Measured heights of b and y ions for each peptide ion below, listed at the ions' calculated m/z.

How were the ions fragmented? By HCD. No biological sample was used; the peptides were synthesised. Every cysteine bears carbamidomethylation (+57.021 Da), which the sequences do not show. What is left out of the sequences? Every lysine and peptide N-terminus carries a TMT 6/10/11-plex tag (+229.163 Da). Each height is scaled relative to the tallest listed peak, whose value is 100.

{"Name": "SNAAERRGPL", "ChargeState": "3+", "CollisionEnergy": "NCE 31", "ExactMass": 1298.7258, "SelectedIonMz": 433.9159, "mz": [229.155, 286.176, 299.693, 317.202, 364.214, 399.733, 429.735, 431.245, 435.251, 442.277, 492.273, 502.282, 507.786, 536.296, 573.319, 598.378, 702.362], "height": [23, 6, 99, 10, 8, 2, 8, 100, 67, 11, 5, 98, 9, 14, 79, 2, 29], "ion": ["y2", "y3", "y5(2+)", "b1", "y6(2+)", "y7(2+)", "b6(2+)", "b2", "y8(2+)", "y4", "y9(2+)", "b3", "b7(2+)", "b8(2+)", "b4", "y5", "b5"]}

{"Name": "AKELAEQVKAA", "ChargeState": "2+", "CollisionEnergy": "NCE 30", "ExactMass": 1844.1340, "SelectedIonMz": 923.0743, "mz": [301.207, 518.350, 614.869, 617.418, 664.403, 745.477, 772.974, 787.508, 843.032, 874.520, 878.550, 900.592, 945.557, 971.629, 1058.641, 1100.672, 1187.683, 1228.730, 1327.799], "height": [5, 30, 6, 10, 4, 16, 14, 19, 100, 9, 95, 14, 11, 10, 14, 15, 7, 14, 16], "ion": ["b1", "y3", "b7(2+)", "y4", "b8(2+)", "y5", "y10(2+)", "b3", "b9(2+)", "y6", "b10(2+)", "b4", "y7", "b5", "y8", "b6", "y9", "b7", "b8"]}

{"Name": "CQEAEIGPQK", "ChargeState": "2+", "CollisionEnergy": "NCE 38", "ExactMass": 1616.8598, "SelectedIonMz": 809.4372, "mz": [376.276, 390.201, 504.334, 518.259, 601.387, 647.302, 658.409, 718.339, 771.493, 847.382, 900.535, 960.466, 971.572, 1017.487, 1100.615, 1228.673, 1242.599], "height": [44, 37, 3, 20, 47, 50, 100, 32, 35, 93, 11, 34, 16, 23, 8, 4, 6], "ion": ["y1", "b1", "y2", "b2", "y3", "b3", "y4", "b4", "y5", "b5", "y6", "b6", "y7", "b7", "y8", "y9", "b9"]}

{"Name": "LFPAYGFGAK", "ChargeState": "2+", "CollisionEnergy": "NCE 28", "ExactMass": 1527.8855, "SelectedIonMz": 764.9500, "mz": [343.254, 376.276, 447.313, 490.323, 504.334, 520.292, 587.375, 593.827, 651.403, 658.413, 708.424, 821.476, 871.488, 878.497, 942.525, 1025.566, 1039.577, 1082.587, 1153.624, 1186.646], "height": [58, 12, 4, 100, 11, 7, 3, 16, 6, 9, 20, 11, 9, 3, 4, 3, 60, 2, 2, 21], "ion": ["b1", "y1", "y2", "b2", "y3", "y8(2+)", "b3", "y9(2+)", "y4", "b4", "y5", "b5", "y6", "b6", "y7", "b7", "y8", "b8", "b9", "y9"]}

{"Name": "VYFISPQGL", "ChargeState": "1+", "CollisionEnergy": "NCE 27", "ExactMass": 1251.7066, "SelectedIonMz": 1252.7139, "mz": [317.182, 329.239, 414.235, 492.302, 501.267, 614.351, 639.370, 752.454, 761.419, 839.486, 924.483, 1064.598, 1121.619], "height": [1, 15, 20, 21, 11, 1, 45, 73, 2, 100, 4, 9, 5], "ion": ["y3", "b1", "y4", "b2", "y5", "y6", "b3", "b4", "y7", "b5", "y8", "b7", "b8"]}

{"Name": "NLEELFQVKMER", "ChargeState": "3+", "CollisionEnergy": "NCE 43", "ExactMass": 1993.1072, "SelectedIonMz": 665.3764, "mz": [175.119, 304.162, 344.213, 396.734, 435.202, 446.268, 457.297, 510.297, 583.831, 586.340, 640.373, 704.895, 715.382, 769.416, 780.464, 792.460, 825.958, 828.466, 891.528, 975.535, 1019.587, 1103.593, 1166.655, 1279.739], "height": [88, 8, 61, 4, 12, 6, 33, 3, 6, 52, 13, 7, 100, 8, 9, 11, 8, 50, 9, 15, 9, 8, 12, 4], "ion": ["y1", "y2", "b1", "y4(2+)", "y3", "y5(2+)", "b2", "y6(2+)", "y7(2+)", "b3", "y8(2+)", "y9(2+)", "b4", "y10(2+)", "b9(2+)", "y4", "y11(2+)", "b5", "y5", "b6", "y6", "b7", "y7", "y8"]}

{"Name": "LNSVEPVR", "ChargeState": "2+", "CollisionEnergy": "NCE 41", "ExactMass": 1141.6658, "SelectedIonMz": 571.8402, "mz": [175.119, 274.187, 343.254, 371.240, 457.297, 500.283, 544.329, 599.351, 643.398, 686.383, 772.440, 800.426, 869.493], "height": [100, 2, 23, 71, 17, 5, 51, 5, 36, 21, 65, 21, 9], "ion": ["y1", "y2", "b1", "y3", "b2", "y4", "b3", "y5", "b4", "y6", "b5", "y7", "b6"]}